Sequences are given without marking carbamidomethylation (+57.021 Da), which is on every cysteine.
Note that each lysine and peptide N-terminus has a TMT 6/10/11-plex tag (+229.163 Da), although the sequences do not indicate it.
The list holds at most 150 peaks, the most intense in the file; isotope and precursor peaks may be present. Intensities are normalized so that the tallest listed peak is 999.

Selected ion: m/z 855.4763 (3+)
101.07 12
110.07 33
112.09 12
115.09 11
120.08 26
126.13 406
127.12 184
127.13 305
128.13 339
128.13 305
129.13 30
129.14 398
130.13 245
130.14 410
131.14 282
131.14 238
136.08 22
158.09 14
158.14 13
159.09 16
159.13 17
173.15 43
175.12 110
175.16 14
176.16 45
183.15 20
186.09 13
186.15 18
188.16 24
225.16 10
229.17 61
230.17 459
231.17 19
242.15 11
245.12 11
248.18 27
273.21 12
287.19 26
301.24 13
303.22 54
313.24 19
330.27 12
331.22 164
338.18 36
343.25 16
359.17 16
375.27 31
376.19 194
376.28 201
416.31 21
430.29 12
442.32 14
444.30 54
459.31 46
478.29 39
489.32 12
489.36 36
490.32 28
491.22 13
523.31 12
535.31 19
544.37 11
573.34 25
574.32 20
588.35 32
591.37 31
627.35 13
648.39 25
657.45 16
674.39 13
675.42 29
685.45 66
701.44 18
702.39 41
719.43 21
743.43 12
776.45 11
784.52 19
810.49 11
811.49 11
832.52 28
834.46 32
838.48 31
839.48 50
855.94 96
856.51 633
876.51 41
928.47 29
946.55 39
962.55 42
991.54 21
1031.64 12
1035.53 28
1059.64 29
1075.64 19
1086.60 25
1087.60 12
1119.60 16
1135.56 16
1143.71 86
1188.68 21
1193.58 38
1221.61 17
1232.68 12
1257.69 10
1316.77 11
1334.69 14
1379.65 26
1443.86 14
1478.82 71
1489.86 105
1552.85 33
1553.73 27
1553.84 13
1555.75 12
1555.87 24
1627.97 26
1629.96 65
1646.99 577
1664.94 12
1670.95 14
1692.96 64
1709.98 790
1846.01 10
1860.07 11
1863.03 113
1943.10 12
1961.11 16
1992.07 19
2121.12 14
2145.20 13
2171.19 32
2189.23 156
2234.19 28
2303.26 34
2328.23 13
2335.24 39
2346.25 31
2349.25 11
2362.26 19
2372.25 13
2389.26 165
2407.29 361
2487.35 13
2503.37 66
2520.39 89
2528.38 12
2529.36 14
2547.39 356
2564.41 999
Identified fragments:
175.12,y1
376.19,y3
491.22,y4
1478.82,y11
1863.03,y14
1992.07,y15
2121.12,y16
2234.19,y17
331.22,b1
444.30,b2
573.34,b3
702.39,b4
1086.60,b7
1443.86,b8
1860.07,b12
1961.11,b13
2189.23,b15
2303.26,b16
158.09,y1-NH3
245.12,y2-NH3
359.17,y3-NH3
1846.01,y14-NH3
1670.95,b10-NH3
1943.10,b13-H2O
303.22,a1
416.31,a2
674.39,a4
2564.41,p
112.09,Imm-R-NH3
230.17,cleaved tag
126.13,reporter ion
127.12,reporter ion
127.13,reporter ion
128.13,reporter ion
128.13,reporter ion
129.13,reporter ion
129.14,reporter ion
130.13,reporter ion
130.14,reporter ion
131.14,reporter ion
131.14,reporter ion
231.17,cleaved tag 13C
1087.60,b7 13C
Best match: TIEELRDKIMATTIDNSR 99%
Modifications: only the fixed ones
Chemical formula: C103[13C]8H192N28[15N]2O36S
Theoretical neutral mass: 2563.4045 Da
Precursor error: +1.0 ppm
Share of listed intensity explained: 51%
Cleavages seen: 12 of 17
From protein: Keratin, type I cytoskeletal 15 (KRT15, P19012)
Protein's organism: Homo sapiens
Order not shown by the fragments: L5-D7, I9-T12

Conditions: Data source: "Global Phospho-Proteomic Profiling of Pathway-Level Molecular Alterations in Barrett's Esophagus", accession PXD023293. The sample was taken from Homo sapiens. Experimental condition: material: esophageal biopsy; multiplexed: Barrett's esophagus, paired adjacent normal and non-Barrett's control biopsies. Cleaved with trypsin. MS used: Q Exactive HF-X. Peaks come from MaxQuant's processed lists, in which most multiply charged fragments are given as 1+.